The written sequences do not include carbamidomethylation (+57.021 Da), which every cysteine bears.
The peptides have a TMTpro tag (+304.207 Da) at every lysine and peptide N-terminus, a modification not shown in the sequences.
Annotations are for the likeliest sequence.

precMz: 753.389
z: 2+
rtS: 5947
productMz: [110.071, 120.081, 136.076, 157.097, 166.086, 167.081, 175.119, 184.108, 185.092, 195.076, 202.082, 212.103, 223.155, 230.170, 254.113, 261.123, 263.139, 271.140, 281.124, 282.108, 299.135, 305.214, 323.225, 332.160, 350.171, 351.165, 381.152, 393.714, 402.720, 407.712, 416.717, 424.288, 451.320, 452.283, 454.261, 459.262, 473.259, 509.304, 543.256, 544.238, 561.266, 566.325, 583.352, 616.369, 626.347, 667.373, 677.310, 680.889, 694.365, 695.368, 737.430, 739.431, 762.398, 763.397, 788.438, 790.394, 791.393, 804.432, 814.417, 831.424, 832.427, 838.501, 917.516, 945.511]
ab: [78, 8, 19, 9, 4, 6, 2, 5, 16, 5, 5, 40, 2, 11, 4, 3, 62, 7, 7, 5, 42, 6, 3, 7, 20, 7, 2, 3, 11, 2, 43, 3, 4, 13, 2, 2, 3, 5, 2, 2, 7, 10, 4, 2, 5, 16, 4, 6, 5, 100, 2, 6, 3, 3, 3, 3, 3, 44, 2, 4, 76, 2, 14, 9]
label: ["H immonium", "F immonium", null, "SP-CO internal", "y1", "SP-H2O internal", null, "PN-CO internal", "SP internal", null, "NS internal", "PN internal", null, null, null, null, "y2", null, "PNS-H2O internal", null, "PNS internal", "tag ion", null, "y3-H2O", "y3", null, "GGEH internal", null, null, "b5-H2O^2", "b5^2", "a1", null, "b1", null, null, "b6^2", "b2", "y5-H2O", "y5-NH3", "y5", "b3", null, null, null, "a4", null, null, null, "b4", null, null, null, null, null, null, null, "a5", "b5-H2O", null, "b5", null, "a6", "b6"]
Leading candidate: FGGEHIPNSPF
Match probability: 99%
Elemental formula: C64[13C]7H101N15[15N]2O19; Backbone bonds with an ion: 9 of 10; Neutral mass: 1504.763 Da; Residues whose order the peaks leave open: P7-N8

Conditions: Sample: Homo sapiens. Digest: trypsin. The peptide ions were fragmented by HCD; the mass spectrometer was Orbitrap Exploris 480.